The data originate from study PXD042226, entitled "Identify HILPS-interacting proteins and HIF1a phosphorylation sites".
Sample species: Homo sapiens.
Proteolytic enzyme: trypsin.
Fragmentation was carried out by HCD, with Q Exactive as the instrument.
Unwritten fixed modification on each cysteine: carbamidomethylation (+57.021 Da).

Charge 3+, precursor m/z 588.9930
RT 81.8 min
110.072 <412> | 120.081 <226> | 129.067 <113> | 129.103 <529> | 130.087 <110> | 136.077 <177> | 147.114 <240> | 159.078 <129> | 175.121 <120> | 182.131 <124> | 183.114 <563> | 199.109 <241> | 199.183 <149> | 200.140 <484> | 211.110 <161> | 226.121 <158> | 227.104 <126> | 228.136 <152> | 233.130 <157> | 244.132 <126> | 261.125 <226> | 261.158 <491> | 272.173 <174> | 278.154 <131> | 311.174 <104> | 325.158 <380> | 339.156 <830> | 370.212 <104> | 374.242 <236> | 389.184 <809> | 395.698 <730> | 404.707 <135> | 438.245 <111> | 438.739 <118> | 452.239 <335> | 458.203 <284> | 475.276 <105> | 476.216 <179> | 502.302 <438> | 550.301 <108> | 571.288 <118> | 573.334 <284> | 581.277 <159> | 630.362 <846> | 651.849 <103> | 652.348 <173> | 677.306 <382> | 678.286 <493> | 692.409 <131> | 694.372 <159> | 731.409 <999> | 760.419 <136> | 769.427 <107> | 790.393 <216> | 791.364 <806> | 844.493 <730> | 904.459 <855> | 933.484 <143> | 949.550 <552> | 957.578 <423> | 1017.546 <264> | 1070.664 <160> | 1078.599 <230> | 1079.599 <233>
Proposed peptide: QVENSHLILTGAGALNK
ID confidence: 99%
Modified residues: none | Molecular formula: C76H129N23O25 | Calculated mass: 1763.9530 Da | Matched intensity: 61% | Cleavages seen: 11 of 16 | Precursor neutral mass: 1763.957 Da | Cleavage: one end was not made by the enzyme | Residues the ladder does not order: Q1-V2, E3-H6, G13-A14
Peak annotations:
| m/z | ion |
|---|---|
| 147.114 | y1+ |
| 261.158 | y2+ |
| 374.242 | y3+ |
| 502.302 | y5+ |
| 573.334 | y6+ |
| 630.362 | y7+ |
| 731.409 | y8+ |
| 844.493 | y9+ |
| 957.578 | y10+ |
| 1070.664 | y11+ |
| 769.427 | y15++ |
| 228.136 | b2+ |
| 404.707 | b7++ |
| 129.103 | y1-H2O+ |
| 130.087 | y1-NH3+ |
| 244.132 | y2-NH3+ |
| 760.419 | y15-H2O++ |
| 211.110 | b2-NH3+ |
| 677.306 | b6-H2O+ |
| 678.286 | b6-NH3+ |
| 339.156 | b6-H2O++ |
| 790.393 | b7-H2O+ |
| 395.698 | b7-H2O++ |
| 904.459 | b8-NH3+ |
| 452.239 | b8-H2O++ |
| 1017.546 | b9-NH3+ |
| 651.849 | b13-H2O++ |
| 652.348 | b13-NH3++ |
| 200.140 | a2+ |
| 129.067 | internal GA |
| 159.078 | internal TG |
| 110.072 | immonium H |